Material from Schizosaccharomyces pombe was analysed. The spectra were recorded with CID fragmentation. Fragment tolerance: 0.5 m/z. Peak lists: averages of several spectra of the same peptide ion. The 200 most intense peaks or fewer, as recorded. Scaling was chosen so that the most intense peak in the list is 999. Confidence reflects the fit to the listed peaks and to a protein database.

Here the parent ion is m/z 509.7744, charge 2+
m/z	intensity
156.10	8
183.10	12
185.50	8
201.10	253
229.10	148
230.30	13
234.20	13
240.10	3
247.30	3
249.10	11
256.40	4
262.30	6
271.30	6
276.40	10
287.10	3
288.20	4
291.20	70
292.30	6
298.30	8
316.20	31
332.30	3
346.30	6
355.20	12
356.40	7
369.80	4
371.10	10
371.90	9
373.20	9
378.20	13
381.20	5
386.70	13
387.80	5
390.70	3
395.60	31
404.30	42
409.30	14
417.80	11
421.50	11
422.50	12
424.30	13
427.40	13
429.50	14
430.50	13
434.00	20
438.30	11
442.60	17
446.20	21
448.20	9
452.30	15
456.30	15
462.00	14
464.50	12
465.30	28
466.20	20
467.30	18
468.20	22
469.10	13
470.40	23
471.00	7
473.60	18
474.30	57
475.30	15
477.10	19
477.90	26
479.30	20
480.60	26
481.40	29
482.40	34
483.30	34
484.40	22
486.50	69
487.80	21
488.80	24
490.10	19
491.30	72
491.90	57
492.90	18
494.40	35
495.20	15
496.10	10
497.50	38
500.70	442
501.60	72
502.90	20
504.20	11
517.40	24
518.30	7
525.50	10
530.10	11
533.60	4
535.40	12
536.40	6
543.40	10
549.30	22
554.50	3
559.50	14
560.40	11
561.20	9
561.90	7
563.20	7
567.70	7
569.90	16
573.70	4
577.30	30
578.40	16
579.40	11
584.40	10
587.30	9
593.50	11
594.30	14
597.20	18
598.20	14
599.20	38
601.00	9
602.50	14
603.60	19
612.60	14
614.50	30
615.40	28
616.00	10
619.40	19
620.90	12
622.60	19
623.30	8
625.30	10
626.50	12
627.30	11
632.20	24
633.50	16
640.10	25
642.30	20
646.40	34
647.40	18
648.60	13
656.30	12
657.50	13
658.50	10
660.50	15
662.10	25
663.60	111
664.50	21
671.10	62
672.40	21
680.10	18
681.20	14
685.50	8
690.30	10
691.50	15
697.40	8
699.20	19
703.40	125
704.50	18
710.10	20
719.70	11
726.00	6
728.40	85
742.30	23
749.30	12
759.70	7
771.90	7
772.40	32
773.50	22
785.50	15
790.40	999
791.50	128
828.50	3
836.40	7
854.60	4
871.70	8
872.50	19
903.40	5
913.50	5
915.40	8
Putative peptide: DISGEILGSK
Reliability: high
Mods: none | Chemical formula: C43H75N11O17 | Calculated mass: 1017.5342 Da | Matched intensity: 49% | Cleavages seen: 6 of 9 | Taxon: Schizosaccharomyces pombe | Order taken from the database: D1-I2, G8-K10
Labelled peaks: 291.20 -> y3; 404.30 -> y4; 517.40 -> y5; 646.40 -> y6; 703.40 -> y7; 790.40 -> y8; 229.10 -> b2; 316.20 -> b3; 728.40 -> b7; 772.40 -> y8-H2O; 201.10 -> a2; 500.70 -> precursor-H2O++; 518.30 -> y5 iso1; 647.40 -> y6 iso1; 704.50 -> y7 iso1; 791.50 -> y8 iso1